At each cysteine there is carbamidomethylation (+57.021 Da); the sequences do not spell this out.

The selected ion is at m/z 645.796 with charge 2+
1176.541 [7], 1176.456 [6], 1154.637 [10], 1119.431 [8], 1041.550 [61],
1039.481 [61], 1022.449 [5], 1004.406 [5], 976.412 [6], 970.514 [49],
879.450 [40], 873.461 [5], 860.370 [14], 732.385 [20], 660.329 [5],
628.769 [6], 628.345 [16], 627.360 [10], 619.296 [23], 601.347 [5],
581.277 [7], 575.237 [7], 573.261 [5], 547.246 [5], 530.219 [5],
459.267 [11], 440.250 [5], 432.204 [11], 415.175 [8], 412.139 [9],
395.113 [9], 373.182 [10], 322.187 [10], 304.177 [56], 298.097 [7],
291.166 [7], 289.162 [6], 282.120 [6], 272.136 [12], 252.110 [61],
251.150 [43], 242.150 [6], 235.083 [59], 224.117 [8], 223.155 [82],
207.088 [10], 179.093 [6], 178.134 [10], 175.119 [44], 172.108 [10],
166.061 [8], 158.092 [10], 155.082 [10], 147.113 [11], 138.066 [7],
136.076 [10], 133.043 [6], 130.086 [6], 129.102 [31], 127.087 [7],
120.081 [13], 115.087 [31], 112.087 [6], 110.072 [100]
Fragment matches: 175.119 = y(1) | 289.162 = y(2) | 459.267 = y(4) | 619.296 = y(5) | 732.385 = y(6) | 879.450 = y(7) | 1039.481 = y(8) | 1176.541 = y(9) | 252.110 = b(2) | 412.139 = b(3) | 158.092 = y(1)-17 | 272.136 = y(2)-17 | 1022.449 = y(8)-17 | 235.083 = b(2)-17 | 395.113 = b(3)-17 | 298.097 = int HC | 110.072 = imm(H) | 112.087 = imm(R-17) | 120.081 = imm(F) | 133.043 = imm(C(cam))
Leading candidate: NHCFICGLNR
Match probability: 0.99
Modified residues: only the fixed ones
Elemental formula: C53H83N19O15S2
Theoretical neutral mass: 1289.5757 Da
Matched intensity: 44%
Measured neutral mass: 1289.577 Da

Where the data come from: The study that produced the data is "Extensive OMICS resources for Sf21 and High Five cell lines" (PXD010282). The study covers Spodoptera frugiperda and Trichoplusia ni. Sample details: strain: Sf21; material: cells; extract: tryptic peptides, high pH reversed-phase prefractionated; method: MaxQuant Andromeda peak list, HCD FTMS. The enzyme used for digestion was trypsin. Processing: isotope clusters collapsed and converted to charge 1; other peaks left as measured.